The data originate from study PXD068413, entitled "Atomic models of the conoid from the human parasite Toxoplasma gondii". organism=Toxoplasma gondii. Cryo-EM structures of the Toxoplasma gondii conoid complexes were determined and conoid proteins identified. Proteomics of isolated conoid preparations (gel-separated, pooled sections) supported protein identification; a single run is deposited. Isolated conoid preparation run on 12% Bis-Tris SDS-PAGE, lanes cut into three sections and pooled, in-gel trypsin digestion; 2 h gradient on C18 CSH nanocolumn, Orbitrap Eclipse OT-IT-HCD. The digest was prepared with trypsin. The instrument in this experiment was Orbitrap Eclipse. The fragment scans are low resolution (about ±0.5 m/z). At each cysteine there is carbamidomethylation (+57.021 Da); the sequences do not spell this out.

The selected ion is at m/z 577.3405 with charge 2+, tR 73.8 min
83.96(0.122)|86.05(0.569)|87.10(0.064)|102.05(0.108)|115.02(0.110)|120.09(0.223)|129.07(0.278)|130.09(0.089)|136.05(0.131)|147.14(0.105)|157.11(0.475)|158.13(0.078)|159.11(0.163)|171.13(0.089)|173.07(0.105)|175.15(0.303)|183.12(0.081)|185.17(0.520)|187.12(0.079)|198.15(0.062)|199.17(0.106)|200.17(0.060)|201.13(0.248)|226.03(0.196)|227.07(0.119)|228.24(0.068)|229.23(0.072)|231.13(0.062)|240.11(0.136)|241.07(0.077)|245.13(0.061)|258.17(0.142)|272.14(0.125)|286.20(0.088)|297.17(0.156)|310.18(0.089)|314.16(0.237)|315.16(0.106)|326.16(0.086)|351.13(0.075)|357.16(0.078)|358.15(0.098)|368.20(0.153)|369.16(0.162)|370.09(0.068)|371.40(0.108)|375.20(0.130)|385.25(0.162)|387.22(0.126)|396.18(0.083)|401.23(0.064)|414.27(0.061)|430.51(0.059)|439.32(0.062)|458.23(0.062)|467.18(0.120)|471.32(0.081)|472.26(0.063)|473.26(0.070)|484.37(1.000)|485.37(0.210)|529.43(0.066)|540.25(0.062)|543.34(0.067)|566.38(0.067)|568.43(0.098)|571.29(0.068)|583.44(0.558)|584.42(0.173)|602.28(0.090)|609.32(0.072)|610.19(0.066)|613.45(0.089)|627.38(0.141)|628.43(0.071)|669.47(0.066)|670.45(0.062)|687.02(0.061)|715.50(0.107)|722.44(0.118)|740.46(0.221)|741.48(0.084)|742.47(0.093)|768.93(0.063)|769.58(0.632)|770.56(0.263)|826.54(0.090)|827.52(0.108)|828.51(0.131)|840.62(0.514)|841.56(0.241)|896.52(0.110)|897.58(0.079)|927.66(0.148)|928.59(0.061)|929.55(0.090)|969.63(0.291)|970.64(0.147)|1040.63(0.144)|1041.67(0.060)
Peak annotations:
- y(1) +R, 175.15
- y(3) +LV, 387.22
- y(4) +P, 484.37
- y(5) +V, 583.44
- y(6) +W, 769.58
- y(7) +A, 840.62
- y(8) +E, 969.63
- y(9) +A, 1040.63
- b(2) +LA, 185.17
- b(3) +E, 314.16
- b(4) +A, 385.25
- b(5) +W, 571.29
- y(5)-NH3, 566.38
- a(3), 286.20
- a(4), 357.16
- a(5), 543.34
- a(2) or y(1)-H2O, 157.11
- precursor-H2O 2+, 568.43
- imm W, 159.11
- y(5) M+1, 584.42
- y(6) M+1, 770.56
- y(7) M+1, 841.56
- y(8) M+1, 970.64
- y(9) M+1, 1041.67
Sequences that fit:
1. LAEAWVPLVR	0.99
Mods: none; Chemical formula: C55H88N14O13; Precursor error: +0.8 ppm; Precursor neutral mass: 1152.666 Da; Order taken from the database: L8-V9